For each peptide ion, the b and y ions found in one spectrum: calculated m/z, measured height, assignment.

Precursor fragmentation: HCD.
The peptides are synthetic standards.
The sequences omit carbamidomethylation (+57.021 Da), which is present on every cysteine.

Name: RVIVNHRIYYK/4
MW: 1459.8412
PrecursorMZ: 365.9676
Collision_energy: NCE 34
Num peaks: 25
147.113 317 y1
256.177 886 b2
292.516 46 b7+++
293.833 36 y6+++
310.176 224 y2
330.210 12 b8+++
360.219 13 b6++
369.261 999 b3
371.716 36 y5++
384.565 6 b9+++
438.270 170 b7++
440.245 167 y6++
468.329 159 b4
473.239 69 y3
494.812 41 b8++
497.267 140 y7++
546.801 41 y8++
576.343 29 b9++
582.372 75 b5
586.324 35 y4
603.343 23 y9++
719.431 9 b6
742.425 72 y5
879.484 41 y6
993.526 17 y7

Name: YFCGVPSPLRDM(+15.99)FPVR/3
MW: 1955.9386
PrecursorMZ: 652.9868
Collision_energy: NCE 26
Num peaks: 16
175.119 20 y1
311.139 109 b2
471.170 62 b3
525.282 7 y8++
528.191 33 b4
573.808 6 y9++
617.324 27 y10++
627.260 45 b5
665.344 17 y5
665.850 999 y11++
715.385 55 y12++
743.895 376 y13++
823.911 655 y14++
897.445 62 y15++
936.472 40 y7
1049.556 16 y8

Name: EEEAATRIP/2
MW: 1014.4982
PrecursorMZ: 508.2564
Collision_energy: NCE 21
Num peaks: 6
116.071 828 y1
259.092 331 b2
486.303 756 y4
557.341 999 y5
628.378 687 y6
900.442 597 b8

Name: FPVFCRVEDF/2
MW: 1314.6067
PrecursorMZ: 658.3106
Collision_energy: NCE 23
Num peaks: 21
166.086 67 y1
245.128 249 b2
281.113 101 y2
344.197 203 b3
410.156 35 y3
453.736 12 b7++
491.265 66 b4
509.224 10 y4
518.258 143 b8++
536.250 91 y8++
575.771 447 b9++
584.776 999 y9++
651.296 21 b5
665.325 52 y5
825.356 186 y6
906.465 64 b7
972.424 487 y7
1035.508 89 b8
1071.493 354 y8
1150.535 34 b9
1168.546 104 y9

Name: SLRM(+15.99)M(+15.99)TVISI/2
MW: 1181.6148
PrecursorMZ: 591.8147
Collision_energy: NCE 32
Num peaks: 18
132.102 238 y1
201.123 385 b2
219.134 999 y2
326.151 33 b5++
332.218 67 y3
357.224 33 b3
376.675 294 b6++
426.209 115 b7++
482.751 19 b8++
504.260 24 b4
526.267 39 b9++
651.295 78 b5
679.370 4 y6
752.343 244 b6
851.411 729 b7
964.495 454 b8
982.506 13 y8
1051.527 60 b9

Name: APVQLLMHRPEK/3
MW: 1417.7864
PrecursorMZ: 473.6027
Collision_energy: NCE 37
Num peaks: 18
147.113 220 y1
169.097 408 b2
268.166 60 b3
276.155 55 y2
333.688 223 y5++
373.208 339 y3
399.208 265 y6++
455.750 202 y7++
512.292 390 y8++
529.309 471 y4
576.321 239 y9++
625.856 360 y10++
666.368 993 y5
674.382 49 y11++
797.409 999 y6
910.493 840 y7
1023.577 577 y8
1151.635 143 y9

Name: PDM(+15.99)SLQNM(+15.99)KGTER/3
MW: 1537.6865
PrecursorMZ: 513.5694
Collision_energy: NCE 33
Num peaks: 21
175.119 293 y1
213.087 522 b2
295.666 81 y5++
304.162 49 y2
360.122 165 b3
369.184 112 y6++
405.209 88 y3
426.206 115 y7++
447.154 154 b4
462.231 999 y4
490.235 125 y8++
546.777 163 y9++
560.238 130 b5
663.811 303 y11++
688.297 101 b6
721.324 665 y12++
737.361 87 y6
802.340 79 b7
851.404 163 y7
979.463 93 y8
1179.579 52 y10

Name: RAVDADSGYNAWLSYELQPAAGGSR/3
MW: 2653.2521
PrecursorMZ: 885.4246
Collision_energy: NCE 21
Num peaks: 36
175.119 16 y1
308.164 86 y7++
319.172 21 y3
376.194 119 y4
428.735 18 y9++
442.241 16 b4
447.231 50 y5
525.236 40 b10++
560.755 150 b11++
574.788 11 y11++
615.321 999 y7
618.304 33 y12++
628.305 19 b6
653.794 151 b12++
674.846 24 y13++
710.336 168 b13++
715.337 24 b7
743.379 303 y8
753.852 102 b14++
767.886 20 y14++
772.358 21 b8
835.384 22 b15++
856.464 188 y9
899.905 224 b16++
935.422 43 b9
956.447 109 b17++
985.506 145 y10
1020.477 114 b18++
1049.465 46 b10
1120.502 173 b11
1148.569 93 y11
1235.601 170 y12
1306.581 108 b12
1348.686 59 y13
1419.665 100 b13
1506.697 36 b14

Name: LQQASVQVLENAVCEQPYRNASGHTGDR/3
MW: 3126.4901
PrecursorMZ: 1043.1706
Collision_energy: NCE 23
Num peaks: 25
175.119 156 y1
242.150 668 b2
370.208 326 b3
441.246 234 b4
528.278 82 b5
627.346 110 b6
665.816 113 y12++
729.845 72 y13++
755.405 94 b7
794.367 68 y14++
854.473 105 b8
874.382 232 y15++
923.916 83 y16++
959.435 106 y17++
967.557 58 b9
1016.456 267 y18++
1080.977 459 y19++
1096.600 54 b10
1137.519 777 y20++
1187.054 520 y21++
1251.083 999 y22++
1300.617 461 y23++
1344.133 824 y24++
1379.652 769 y25++
1443.681 831 y26++